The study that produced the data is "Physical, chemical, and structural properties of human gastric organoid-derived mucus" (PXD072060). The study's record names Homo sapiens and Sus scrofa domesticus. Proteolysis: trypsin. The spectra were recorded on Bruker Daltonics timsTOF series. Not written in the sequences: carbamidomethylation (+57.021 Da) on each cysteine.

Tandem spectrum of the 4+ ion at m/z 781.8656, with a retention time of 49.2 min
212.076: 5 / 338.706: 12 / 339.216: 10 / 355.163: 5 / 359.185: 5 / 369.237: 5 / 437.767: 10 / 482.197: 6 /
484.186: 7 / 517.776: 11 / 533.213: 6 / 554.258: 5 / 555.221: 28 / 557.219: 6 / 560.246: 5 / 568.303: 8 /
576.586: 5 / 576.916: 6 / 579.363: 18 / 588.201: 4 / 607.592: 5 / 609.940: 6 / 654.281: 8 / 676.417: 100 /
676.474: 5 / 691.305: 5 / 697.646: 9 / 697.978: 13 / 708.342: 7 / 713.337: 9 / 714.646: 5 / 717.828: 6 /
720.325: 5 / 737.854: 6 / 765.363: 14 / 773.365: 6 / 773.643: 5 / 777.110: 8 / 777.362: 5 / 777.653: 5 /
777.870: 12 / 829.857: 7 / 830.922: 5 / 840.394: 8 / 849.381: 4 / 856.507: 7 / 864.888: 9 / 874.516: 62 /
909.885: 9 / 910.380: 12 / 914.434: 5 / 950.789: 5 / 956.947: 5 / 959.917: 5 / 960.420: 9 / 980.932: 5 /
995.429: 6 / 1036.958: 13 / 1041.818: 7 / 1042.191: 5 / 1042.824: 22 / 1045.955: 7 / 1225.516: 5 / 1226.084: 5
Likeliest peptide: CPPEAPIFDEDKMQ[Deamidated]CVATCPTPPLPPR (low); or CPPEAPIFDEDKMQCVATCPTPPLPPR as its M+1 isotope (very low)
Observed mass: 3123.433 Da
Fragment annotation for the first candidate:
338.71 y6++
437.77 y8++
484.19 b4
517.78 y9++
555.22 b5
568.30 y10++
579.36 y5
676.42 y6
691.31 b12-H2O++
765.36 b7
777.36 precursor-H2O++++
856.51 y8-H2O
874.52 y8
910.38 b15++
959.92 b16++
960.42 b16++ M+1
995.43 b17++
1036.96 b18-H2O++
1045.96 b18++